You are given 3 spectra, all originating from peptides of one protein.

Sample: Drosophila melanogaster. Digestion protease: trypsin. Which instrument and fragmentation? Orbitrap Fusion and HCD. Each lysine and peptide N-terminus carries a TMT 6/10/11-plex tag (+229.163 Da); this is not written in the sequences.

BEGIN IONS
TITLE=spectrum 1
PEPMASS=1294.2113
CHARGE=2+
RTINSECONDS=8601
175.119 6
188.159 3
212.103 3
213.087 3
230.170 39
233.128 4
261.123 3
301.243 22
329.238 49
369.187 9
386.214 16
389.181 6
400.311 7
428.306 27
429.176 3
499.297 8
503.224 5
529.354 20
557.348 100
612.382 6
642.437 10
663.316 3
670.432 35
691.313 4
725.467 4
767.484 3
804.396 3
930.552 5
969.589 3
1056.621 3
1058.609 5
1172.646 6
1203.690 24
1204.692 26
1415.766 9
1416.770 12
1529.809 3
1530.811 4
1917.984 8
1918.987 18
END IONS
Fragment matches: 175.119 y1 | 386.214 y3 | 499.297 y4 | 612.382 y5 | 725.467 y6 | 969.589 y8 | 1056.621 y9 | 1203.690 y10 | 1415.766 y12 | 1529.809 y13 | 1917.984 y16 | 329.238 b1 | 428.306 b2 | 557.348 b3 | 670.432 b4 | 767.484 b5 | 930.552 b6 | 1058.609 b7 | 1172.646 b8 | 369.187 y3-NH3 | 301.243 a1 | 400.311 a2 | 529.354 a3 | 642.437 a4 | 212.103 internal NP | 213.087 internal PD | 233.128 internal PY-CO | 261.123 internal PY | 389.181 internal PYQ | 503.224 internal PYQN | 691.313 internal PDFSML | 230.170 whole tag | 1204.692 y10 isotope | 1416.770 y12 isotope | 1530.811 y13 isotope
Proposed sequence: VVELPYQNPDFSMLLLLPNR
Match confidence: high, 99%
Alternative assignments: none in contention

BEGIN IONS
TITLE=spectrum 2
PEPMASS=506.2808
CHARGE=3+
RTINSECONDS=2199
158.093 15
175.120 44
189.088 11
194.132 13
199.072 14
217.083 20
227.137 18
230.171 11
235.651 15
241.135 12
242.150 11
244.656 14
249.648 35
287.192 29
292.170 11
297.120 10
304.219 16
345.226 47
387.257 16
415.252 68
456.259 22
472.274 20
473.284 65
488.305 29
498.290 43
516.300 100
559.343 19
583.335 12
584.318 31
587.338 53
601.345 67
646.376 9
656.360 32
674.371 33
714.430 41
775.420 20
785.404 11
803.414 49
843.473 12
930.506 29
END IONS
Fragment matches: 175.120 y1 | 345.226 y3 | 473.284 y4 | 601.345 y5 | 714.430 y6 | 843.473 y7 | 930.506 y8 | 287.192 b1 | 415.252 b2 | 516.300 b3 | 587.338 b4 | 674.371 b5 | 803.414 b6 | 158.093 y1-NH3 | 456.259 y4-NH3 | 584.318 y5-NH3 | 498.290 b3-H2O | 656.360 b5-H2O | 785.404 b6-H2O | 387.257 a2 | 488.305 a3 | 559.343 a4 | 646.376 a5 | 775.420 a6 | 189.088 internal SE-CO | 199.072 internal SE-H2O | 217.083 internal SE | 242.150 internal LQ | 230.171 whole tag
Proposed sequence: GQTASELQQGLR
Match confidence: high, 99%
Alternative assignments: none in contention

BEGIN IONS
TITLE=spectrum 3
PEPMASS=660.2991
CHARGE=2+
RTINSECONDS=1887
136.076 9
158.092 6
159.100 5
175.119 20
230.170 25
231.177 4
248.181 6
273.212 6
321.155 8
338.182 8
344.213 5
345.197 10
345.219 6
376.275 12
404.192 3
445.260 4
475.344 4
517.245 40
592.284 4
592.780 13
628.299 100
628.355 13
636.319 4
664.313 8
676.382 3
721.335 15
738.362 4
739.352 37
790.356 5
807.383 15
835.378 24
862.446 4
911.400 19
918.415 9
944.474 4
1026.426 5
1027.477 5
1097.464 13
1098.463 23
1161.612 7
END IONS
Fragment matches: 175.119 y1 | 338.182 y2 | 345.197 b1 | 517.245 b3 | 664.313 b4 | 721.335 b5 | 835.378 b6 | 158.092 y1-NH3 | 321.155 y2-NH3 | 592.284 y5-CH4SO | 739.352 y6-CH4SO | 911.400 y8-CH4SO | 918.415 b7-CH4SO | 636.319 a4 | 807.383 a6 | 628.299 precursor-CH4SO++ | 136.076 imm Y | 230.170 whole tag
Proposed sequence: DGDFGNM[Oxidation]YR
Match confidence: high, 99%
Alternative assignments: none in contention

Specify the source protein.
Serpin, putative (Spn43Ab, Q9U5W8).

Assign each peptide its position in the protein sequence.
GQTASELQQGLR (69-80), VVELPYQNPDFSMLLLLPNR (237-256), DGDFGNMYR (315-323).

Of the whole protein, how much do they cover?
Coverage by residue: 41 of 393 (10%).